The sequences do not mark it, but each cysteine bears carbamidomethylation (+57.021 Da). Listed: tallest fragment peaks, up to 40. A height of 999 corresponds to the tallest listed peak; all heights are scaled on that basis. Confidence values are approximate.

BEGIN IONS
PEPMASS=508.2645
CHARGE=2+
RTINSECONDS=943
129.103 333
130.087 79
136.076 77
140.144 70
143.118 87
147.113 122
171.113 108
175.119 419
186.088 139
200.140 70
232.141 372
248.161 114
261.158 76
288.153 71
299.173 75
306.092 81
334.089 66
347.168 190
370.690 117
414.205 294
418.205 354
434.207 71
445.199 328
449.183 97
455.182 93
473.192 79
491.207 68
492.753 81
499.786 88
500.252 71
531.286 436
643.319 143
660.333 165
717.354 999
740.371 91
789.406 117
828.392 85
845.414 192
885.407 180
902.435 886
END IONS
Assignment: IGQGELADGR (prob. 99%)
Modifications: none | Calculated mass: 1014.5094 Da | Error: +4.9 ppm | Explained intensity: 66% | Residues whose order the peaks leave open: none
Labelled peaks: 143.118 (a2+) | 171.113 (b2+) | 175.119 (y1+) | 186.088 (int GQ) | 232.141 (y2+) | 299.173 (b3+) | 347.168 (y3+) | 414.205 (y8-H2O++) | 418.205 (y4+) | 531.286 (y5+) | 660.333 (y6+) | 717.354 (y7+) | 828.392 (y8-NH3+) | 845.414 (y8+) | 885.407 (y9-NH3+) | 902.435 (y9+)

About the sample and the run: The sample was digested using trypsin. MS/MS on LTQ Orbitrap Elite, fragmentation by HCD.